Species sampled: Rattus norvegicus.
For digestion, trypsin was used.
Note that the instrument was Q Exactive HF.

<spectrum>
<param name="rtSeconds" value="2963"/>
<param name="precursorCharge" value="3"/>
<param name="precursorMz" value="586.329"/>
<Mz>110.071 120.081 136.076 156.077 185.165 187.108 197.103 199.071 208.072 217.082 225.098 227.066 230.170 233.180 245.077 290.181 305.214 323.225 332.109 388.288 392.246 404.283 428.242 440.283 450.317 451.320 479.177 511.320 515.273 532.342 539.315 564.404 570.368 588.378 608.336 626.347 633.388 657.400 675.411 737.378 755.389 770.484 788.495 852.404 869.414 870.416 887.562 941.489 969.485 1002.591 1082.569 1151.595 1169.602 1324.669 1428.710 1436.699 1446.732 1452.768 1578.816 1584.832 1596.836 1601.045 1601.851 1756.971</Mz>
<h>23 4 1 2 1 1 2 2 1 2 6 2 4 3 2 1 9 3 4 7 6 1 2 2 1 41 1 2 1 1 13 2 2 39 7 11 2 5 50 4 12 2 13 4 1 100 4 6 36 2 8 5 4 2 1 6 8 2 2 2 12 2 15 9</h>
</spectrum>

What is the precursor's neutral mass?
Neutral mass: 1755.965 Da; formula: (m/z − 1.00728) × 3.

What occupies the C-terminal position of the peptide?
Lysine, i.e. K.

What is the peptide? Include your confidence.
(tmtpro)-SFSEDVISHK(tmtpro), probability 99%

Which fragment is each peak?
y1 451.320, y2 588.378, y3 675.411, y4 788.495, y5 887.562, y6 1002.591, b1 392.246, b2 539.315, b3 626.347, b4 755.389, b5 870.416, b6 969.485, b7 1082.569, b8 1169.602, y2-H2O 570.368, y3-H2O 657.400, y4-H2O 770.484, b3-H2O 608.336, b4-H2O 737.378, b5-H2O 852.404, b8-H2O 1151.595, a2 511.320, a6 941.489, prec 1756.971, int SH-CO 197.103, int SE-H2O 199.071, int SE 217.082, int SH 225.098, int ED-H2O 227.066, int ED 245.077, int SED 332.109, int FSED 479.177, immonium H 110.071, immonium F 120.081, tag ion 305.214

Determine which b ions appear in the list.
b1, b2, b3, b4, b5, b6, b7 and b8.

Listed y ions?
y1, y2, y3, y4, y5 and y6.

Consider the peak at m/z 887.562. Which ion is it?
m/z 887.562 = y5; the last 5 residues (VISHK), charge 1+.

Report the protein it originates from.
Microtubule-actin cross-linking factor 1 (Macf1, D3ZHV2), residues 1860 to 1869 (other genes whose proteins hold it: 2).